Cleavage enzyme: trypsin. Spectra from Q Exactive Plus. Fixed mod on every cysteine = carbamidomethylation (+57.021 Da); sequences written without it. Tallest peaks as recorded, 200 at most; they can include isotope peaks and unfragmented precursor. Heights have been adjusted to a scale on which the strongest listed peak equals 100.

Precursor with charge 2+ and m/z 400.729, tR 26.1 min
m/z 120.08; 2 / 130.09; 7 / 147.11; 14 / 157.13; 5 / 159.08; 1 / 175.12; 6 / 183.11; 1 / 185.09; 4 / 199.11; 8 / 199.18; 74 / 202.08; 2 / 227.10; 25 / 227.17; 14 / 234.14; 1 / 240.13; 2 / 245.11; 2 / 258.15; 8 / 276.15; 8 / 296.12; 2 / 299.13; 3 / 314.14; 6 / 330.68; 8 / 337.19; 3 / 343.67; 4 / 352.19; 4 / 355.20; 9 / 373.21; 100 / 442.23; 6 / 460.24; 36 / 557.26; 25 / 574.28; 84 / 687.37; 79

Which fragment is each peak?
mz,ion
147.11,y(1) +K
276.15,y(2) +E
373.21,y(3) +P
460.24,y(4) +S
574.28,y(5) +N
687.37,y(6) +L
227.17,b(2) +IL
130.09,y(1)-NH3
258.15,y(2)-H2O
355.20,y(3)-H2O
442.23,y(4)-H2O
557.26,y(5)-NH3
199.18,a(2)
185.09,internal SP
199.11,internal PE-CO
202.08,internal NS
227.10,internal PE
296.12,internal SPE-H2O
299.13,internal NSP
314.14,internal SPE

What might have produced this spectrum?
#1 ILNSPEK - very high, 99%

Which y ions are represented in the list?
y1, y2, y3, y4, y5 and y6.